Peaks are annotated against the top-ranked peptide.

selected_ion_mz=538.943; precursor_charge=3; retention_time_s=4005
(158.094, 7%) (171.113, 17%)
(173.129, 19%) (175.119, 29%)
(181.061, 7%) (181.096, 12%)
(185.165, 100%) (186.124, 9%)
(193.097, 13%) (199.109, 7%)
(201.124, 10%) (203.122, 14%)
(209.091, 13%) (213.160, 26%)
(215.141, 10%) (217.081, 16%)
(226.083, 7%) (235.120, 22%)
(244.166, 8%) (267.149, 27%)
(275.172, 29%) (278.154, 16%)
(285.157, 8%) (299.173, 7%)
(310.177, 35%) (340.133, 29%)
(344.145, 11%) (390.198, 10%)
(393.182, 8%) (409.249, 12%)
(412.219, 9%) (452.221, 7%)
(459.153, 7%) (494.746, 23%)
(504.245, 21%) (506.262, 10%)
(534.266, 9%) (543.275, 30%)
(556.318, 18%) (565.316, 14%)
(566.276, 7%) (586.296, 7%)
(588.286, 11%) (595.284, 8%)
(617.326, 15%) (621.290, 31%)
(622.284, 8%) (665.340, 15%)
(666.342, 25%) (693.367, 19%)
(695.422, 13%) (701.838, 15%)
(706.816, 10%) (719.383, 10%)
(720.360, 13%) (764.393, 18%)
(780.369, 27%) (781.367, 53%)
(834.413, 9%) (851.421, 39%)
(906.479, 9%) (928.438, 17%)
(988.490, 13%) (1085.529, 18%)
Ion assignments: y3 (275.172); y4 (390.198); y6 (504.245); y7 (617.326); y10 (988.490); y10^2 (494.746); y11 (1085.529); y11^2 (543.275); y14^2 (701.838); b2 (213.160); b7 (764.393); b8 (851.421); y2-17 (201.124); y9-17 (834.413); y11-18^2 (534.266); a2 (185.165)
Proposed sequence: VLTDTPHSFLGGN[+0.9840]GAK
Probability: 98%
Alternative assignments: -
PTMs: deamidation on N13 | Theoretical neutral mass: 1613.8049 Da | Order taken from the database: V1-L2, T3-T5, G14-K16

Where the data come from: The biological material was derived from Bombyx mori. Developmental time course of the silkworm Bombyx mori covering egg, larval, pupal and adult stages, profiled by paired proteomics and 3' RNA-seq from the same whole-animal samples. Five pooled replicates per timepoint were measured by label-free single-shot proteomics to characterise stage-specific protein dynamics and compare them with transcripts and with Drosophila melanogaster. Experimental condition: material: whole animal; time: pupa, day 3 post-pupation; stage: pupa. The proteins were cleaved with trypsin. Fragmentation by HCD; spectra measured on Orbitrap Exploris 480.